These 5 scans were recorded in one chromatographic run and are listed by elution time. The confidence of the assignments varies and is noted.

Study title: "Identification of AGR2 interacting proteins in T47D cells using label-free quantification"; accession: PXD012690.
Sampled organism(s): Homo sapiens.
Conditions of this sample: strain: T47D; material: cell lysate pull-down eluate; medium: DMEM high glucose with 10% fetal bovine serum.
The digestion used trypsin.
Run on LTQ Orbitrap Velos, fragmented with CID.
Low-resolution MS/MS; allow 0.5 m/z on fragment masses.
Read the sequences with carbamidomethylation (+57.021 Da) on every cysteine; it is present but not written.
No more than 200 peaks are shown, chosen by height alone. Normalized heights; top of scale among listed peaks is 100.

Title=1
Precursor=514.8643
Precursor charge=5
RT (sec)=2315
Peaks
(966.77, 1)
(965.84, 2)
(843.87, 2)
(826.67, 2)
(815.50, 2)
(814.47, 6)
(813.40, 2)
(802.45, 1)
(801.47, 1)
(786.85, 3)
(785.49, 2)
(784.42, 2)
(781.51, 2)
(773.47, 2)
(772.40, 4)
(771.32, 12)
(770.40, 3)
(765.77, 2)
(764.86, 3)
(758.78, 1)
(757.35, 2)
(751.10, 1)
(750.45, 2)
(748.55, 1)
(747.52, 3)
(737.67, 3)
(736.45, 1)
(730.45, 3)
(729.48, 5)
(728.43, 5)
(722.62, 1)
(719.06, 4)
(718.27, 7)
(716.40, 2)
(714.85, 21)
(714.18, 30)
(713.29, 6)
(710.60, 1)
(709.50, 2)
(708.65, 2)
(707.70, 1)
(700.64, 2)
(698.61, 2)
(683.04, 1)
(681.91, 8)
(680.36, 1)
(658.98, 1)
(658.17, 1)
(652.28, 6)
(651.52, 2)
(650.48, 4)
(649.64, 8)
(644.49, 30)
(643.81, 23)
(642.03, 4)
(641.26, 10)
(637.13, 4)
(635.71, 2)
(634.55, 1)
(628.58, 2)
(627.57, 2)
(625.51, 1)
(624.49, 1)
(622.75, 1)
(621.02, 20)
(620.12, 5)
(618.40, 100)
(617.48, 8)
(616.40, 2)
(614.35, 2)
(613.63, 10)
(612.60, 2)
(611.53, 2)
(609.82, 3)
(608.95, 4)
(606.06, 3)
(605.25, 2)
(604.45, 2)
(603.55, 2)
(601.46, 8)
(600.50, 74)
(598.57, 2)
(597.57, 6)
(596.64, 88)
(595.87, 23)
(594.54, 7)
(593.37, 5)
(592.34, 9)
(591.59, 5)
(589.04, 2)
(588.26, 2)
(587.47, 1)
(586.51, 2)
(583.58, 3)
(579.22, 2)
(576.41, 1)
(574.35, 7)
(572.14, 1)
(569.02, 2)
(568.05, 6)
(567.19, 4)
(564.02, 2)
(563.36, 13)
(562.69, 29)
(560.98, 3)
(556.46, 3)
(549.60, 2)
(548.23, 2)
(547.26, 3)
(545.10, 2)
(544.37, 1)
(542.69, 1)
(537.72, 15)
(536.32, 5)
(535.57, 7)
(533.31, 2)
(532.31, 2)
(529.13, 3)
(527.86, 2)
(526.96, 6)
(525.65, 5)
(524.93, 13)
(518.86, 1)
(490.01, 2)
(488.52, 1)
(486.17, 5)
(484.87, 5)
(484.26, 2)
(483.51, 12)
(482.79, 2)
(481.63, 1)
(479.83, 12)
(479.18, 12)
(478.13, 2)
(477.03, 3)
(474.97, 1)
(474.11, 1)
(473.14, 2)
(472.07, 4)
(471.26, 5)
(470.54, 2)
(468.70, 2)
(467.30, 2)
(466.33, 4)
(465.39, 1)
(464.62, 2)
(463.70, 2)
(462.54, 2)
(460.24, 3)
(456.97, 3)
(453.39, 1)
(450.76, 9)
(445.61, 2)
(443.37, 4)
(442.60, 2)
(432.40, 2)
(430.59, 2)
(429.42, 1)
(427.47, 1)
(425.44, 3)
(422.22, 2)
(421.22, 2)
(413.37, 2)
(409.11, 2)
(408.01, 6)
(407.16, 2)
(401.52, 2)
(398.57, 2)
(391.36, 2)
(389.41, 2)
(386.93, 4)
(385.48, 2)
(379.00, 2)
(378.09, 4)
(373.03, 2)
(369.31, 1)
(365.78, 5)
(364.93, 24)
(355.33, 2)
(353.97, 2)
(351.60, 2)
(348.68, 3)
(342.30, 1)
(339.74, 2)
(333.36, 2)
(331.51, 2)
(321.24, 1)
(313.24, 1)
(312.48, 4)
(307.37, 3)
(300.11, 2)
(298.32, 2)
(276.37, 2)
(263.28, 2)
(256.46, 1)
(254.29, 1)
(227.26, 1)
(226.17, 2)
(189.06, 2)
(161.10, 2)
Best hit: TSNKPLMIIHHLDECPHSQ[+0.9840]ALK 0.95
Mods: deamidation on Q19 | Elemental formula: C111H180N32O34S2 | Observed mass: 2569.285 Da
Matched peaks:
- y4, 460.24
- y13^3, 524.93
- y5, 547.26
- y14^3, 562.69
- y15^3, 600.50
- b6, 641.26
- y18^3, 714.18
- b20^3, 771.32
- y7, 781.51

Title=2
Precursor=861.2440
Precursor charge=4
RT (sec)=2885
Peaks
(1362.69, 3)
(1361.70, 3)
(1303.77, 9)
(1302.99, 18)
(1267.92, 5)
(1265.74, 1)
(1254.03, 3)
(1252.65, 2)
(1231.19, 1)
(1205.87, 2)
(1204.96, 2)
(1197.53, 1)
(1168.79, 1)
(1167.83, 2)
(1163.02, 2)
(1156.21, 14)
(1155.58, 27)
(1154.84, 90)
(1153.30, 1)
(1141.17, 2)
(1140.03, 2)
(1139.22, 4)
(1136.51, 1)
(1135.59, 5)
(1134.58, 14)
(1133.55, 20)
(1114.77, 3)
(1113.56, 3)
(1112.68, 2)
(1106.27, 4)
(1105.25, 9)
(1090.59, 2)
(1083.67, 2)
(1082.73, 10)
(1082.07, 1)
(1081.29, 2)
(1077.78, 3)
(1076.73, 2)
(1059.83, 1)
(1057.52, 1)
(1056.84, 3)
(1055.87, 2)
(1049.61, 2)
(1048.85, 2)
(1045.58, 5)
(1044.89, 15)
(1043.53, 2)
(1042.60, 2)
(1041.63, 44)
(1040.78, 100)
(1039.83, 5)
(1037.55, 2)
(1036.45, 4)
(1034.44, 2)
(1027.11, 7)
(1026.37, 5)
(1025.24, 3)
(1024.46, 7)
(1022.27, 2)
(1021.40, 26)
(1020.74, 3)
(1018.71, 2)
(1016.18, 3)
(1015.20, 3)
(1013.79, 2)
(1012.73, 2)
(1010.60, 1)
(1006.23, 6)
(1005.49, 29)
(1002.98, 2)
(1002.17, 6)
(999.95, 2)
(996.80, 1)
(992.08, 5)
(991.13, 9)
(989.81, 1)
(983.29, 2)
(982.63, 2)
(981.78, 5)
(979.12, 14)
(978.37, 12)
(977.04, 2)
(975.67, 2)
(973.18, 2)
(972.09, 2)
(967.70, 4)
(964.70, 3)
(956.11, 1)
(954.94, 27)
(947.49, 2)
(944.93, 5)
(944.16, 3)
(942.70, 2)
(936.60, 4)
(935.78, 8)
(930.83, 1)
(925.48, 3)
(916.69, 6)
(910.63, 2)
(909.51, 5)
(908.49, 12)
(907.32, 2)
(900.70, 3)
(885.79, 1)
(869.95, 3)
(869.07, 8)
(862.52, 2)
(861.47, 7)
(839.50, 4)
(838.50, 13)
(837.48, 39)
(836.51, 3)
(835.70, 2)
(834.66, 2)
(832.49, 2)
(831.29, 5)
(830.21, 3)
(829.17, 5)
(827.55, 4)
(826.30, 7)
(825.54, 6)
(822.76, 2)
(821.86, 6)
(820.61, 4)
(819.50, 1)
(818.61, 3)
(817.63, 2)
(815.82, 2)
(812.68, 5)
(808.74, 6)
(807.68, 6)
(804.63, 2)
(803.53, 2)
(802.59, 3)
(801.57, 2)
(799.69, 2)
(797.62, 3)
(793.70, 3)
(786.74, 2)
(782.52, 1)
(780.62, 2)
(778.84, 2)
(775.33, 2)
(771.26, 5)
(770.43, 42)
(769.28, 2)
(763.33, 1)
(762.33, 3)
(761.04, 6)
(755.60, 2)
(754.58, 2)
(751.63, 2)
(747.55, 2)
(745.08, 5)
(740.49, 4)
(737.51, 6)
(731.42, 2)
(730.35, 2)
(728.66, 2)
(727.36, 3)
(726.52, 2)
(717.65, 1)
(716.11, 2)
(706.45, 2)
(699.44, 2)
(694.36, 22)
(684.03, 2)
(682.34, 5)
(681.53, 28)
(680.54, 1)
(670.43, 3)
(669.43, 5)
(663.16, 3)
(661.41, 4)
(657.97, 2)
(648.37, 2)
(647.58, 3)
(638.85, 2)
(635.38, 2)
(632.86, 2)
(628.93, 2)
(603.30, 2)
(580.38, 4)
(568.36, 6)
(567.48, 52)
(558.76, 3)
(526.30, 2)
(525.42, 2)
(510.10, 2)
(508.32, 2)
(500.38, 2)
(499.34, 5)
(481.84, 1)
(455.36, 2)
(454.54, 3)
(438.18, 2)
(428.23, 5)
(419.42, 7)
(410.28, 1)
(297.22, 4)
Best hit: no reliable match
Observed mass: 3440.947 Da

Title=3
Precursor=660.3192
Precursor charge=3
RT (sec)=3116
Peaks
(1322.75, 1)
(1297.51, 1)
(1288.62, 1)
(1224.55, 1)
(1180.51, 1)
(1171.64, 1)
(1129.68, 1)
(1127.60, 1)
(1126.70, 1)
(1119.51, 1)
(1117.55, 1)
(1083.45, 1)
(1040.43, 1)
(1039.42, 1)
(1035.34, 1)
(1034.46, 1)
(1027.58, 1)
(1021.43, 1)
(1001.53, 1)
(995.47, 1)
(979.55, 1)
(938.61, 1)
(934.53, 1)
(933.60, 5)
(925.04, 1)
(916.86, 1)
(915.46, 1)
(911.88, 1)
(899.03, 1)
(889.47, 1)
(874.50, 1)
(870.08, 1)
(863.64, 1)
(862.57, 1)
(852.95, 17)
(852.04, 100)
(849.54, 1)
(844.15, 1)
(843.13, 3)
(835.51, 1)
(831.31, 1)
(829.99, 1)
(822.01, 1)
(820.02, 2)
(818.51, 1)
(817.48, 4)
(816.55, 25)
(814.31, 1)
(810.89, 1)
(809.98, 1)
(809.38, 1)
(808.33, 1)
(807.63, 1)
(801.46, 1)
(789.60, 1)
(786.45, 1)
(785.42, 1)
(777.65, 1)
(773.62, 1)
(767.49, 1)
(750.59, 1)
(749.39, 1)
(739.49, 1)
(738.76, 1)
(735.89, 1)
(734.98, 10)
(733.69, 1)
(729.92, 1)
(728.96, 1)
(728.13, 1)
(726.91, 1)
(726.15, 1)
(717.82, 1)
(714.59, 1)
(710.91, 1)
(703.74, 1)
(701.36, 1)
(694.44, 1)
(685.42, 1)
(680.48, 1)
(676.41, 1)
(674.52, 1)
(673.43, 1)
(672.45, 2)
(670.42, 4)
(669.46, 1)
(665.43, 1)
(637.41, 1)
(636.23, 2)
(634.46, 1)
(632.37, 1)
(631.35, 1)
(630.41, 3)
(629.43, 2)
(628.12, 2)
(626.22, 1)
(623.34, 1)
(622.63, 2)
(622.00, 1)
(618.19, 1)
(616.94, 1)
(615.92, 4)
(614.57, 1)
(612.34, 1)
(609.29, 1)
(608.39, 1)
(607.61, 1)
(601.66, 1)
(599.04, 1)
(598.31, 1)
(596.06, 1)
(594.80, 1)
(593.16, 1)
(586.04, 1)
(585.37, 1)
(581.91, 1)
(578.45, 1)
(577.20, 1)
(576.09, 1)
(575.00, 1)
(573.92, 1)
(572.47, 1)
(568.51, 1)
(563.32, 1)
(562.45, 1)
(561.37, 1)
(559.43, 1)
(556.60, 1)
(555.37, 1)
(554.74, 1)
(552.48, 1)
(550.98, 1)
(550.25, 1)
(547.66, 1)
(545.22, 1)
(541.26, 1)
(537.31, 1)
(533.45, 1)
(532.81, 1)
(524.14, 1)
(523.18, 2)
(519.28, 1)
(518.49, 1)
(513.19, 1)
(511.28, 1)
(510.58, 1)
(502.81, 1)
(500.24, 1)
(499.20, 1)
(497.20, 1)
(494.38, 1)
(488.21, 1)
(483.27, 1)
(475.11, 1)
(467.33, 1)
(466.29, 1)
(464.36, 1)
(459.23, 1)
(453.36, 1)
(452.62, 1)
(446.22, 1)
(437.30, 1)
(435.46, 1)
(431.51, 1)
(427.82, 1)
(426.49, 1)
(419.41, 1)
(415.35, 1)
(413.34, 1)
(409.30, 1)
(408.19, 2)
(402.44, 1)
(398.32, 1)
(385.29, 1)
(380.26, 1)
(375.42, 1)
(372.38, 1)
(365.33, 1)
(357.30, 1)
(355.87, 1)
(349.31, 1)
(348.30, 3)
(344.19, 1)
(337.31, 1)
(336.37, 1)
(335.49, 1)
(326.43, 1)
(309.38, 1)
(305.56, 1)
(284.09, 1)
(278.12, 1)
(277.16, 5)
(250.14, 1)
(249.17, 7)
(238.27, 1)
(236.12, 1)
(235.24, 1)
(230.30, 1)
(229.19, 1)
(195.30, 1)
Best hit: LYAYEPADTALLLDNM[+15.9949]K and a sodium ion in place of a proton (+21.982 Da), position not fixed by the fragments 0.90
Observed mass: 1977.936 Da
Matched peaks:
- a2, 249.17
- b3, 348.30
- b11^2, 615.92
- b12^2, 672.45
- y13^2, 734.98
- y14^2, 816.55
- y15^2, 852.04

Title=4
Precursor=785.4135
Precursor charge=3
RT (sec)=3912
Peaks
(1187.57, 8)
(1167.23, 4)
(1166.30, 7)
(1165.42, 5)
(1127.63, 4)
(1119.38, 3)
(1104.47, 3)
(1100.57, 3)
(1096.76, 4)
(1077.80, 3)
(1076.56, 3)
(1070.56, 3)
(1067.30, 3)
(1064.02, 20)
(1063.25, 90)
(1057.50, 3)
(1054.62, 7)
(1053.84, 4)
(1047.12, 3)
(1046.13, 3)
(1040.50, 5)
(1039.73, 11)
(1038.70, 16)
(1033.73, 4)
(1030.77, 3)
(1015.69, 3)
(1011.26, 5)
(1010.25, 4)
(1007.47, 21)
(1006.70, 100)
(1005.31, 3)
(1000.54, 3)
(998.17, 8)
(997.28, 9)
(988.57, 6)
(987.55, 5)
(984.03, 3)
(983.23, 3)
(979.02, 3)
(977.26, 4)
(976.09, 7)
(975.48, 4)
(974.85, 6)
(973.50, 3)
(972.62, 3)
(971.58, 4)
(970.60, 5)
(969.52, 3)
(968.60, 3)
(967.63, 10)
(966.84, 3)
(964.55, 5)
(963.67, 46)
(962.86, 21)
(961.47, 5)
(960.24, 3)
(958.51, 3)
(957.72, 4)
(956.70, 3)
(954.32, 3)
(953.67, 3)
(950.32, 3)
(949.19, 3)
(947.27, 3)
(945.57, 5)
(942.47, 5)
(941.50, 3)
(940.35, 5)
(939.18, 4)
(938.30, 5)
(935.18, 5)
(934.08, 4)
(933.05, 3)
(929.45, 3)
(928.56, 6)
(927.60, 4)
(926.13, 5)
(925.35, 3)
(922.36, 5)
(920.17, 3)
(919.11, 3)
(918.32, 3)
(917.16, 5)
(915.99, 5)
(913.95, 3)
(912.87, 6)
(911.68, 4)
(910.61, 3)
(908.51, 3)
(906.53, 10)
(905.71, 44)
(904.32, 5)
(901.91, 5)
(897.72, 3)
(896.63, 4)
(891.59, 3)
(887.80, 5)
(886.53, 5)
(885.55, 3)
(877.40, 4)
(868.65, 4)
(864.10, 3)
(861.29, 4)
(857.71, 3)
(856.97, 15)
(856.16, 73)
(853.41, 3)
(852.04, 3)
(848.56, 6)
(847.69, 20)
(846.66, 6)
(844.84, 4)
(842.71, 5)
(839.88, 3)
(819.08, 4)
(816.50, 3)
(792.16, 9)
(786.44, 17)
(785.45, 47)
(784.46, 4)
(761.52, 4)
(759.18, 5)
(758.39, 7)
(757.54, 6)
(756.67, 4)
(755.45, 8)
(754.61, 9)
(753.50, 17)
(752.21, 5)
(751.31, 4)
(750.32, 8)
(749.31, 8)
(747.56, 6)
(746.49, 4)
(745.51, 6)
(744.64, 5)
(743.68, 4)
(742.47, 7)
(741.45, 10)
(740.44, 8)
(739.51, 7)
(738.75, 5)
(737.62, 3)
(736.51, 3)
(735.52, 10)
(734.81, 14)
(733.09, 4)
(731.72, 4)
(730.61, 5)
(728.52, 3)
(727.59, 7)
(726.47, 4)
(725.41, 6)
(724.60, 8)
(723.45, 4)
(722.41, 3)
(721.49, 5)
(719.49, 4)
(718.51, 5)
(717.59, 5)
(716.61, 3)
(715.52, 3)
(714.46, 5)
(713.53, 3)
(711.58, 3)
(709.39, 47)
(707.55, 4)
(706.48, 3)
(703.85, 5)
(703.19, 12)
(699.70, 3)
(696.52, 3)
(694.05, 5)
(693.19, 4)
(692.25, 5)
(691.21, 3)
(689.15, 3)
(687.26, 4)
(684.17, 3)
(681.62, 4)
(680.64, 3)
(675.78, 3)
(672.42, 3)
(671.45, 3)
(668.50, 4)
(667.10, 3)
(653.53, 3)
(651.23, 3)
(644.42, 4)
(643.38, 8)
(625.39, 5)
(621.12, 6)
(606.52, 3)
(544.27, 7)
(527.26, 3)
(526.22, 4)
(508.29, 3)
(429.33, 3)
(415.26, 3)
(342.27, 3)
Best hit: VELSDVQNPAISITENVLHFK selected as M+1 0.55; else VELSDVQN[+0.9840]PAISITENVLHFK 0.15; else VELSDVQ[+0.9840]NPAISITENVLHFK 0.10
Observed mass: 2353.219 Da (M+1 peak)
Matched peaks under the best match:
- y5 or b6, 643.38
- y19^3, 709.39
- y13^2 or b14^2, 734.81
- y6-NH3, 740.44
- b7-H2O, 753.50
- b7-H2O 13C, 754.61
- y14^2, 792.16
- y15^2 or b16^2, 856.16
- y16^2 or b17^2, 905.71
- y17^2, 962.86
- y8, 987.55
- y18^2, 1006.70
- y19^2, 1063.25

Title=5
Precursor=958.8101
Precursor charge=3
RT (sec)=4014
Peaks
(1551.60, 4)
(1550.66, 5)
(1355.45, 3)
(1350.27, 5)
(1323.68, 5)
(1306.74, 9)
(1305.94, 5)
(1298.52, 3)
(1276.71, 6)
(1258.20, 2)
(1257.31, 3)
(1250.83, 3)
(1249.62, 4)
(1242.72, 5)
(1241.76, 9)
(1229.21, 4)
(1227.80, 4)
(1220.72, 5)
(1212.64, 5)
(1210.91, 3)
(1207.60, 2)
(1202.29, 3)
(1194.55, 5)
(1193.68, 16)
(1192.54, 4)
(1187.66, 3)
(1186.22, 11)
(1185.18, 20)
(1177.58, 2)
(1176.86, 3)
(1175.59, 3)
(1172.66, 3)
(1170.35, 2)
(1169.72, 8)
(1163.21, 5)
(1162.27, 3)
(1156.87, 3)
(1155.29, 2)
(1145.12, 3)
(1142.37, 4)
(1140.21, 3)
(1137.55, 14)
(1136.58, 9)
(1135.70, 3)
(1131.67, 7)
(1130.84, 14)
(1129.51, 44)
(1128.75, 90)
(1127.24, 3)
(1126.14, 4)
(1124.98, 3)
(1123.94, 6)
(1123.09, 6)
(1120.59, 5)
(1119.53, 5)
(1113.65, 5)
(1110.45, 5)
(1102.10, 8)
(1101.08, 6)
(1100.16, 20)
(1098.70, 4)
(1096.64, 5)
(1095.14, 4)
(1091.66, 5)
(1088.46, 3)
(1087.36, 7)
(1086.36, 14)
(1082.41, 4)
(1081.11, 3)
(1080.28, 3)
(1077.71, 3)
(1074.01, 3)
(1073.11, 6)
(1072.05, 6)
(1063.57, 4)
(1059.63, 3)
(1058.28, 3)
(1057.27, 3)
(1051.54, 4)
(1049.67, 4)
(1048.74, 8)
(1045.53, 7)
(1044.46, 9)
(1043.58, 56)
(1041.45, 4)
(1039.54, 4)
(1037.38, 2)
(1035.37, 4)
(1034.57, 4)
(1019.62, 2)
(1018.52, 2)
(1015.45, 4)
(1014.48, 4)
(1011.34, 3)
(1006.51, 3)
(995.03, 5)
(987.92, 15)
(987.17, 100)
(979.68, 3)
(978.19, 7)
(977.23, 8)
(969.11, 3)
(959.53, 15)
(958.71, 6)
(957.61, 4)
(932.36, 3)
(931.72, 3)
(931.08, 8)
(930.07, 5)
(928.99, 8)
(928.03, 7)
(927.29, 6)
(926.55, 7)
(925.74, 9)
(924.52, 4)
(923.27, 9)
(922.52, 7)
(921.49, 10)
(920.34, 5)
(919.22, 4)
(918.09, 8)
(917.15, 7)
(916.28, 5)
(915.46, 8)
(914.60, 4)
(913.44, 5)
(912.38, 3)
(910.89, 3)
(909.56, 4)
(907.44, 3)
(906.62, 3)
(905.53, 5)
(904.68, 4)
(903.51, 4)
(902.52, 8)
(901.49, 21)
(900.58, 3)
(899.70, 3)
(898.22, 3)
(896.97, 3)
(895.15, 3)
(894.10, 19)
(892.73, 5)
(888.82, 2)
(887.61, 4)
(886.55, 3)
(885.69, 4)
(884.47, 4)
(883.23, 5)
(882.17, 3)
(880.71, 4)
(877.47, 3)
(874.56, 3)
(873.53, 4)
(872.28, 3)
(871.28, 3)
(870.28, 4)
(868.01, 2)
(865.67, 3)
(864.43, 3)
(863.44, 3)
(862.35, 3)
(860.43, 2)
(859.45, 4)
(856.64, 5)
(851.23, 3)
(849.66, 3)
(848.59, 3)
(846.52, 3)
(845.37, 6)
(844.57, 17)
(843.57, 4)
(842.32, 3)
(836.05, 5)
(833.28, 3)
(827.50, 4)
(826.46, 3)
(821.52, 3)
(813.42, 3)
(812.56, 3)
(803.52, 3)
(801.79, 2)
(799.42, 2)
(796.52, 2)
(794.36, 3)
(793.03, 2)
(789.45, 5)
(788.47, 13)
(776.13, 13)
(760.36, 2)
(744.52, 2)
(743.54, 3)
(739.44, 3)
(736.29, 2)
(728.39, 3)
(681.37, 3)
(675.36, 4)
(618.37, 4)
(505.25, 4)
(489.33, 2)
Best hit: VYELLGLLGEVHPSEM[+15.9949]INNAENLFR selected as M+1 0.80; else VYELLGLLGEVHPSEM[+15.9949]IN[+0.9840]NAENLFR 0.05
Deamidation and a 13C precursor both add about 1 Da.
Observed mass: 2873.408 Da (M+1 peak)
Matched peaks under the best match:
- b4, 505.25
- b5, 618.37
- b6, 675.36
- y13^2, 776.13
- b7, 788.47
- b7 13C, 789.45
- y14^2, 844.57
- y15^2, 894.10
- b8, 901.49
- b8 13C, 902.52
- y24^3, 925.74
- y8, 977.23
- y17^2, 987.17
- y18^2, 1043.58
- y19^2, 1100.16
- y20^2, 1128.75
- y21^2, 1185.18
- y22^2, 1241.76
- b12, 1323.68
- y13, 1550.66
- y13 13C, 1551.60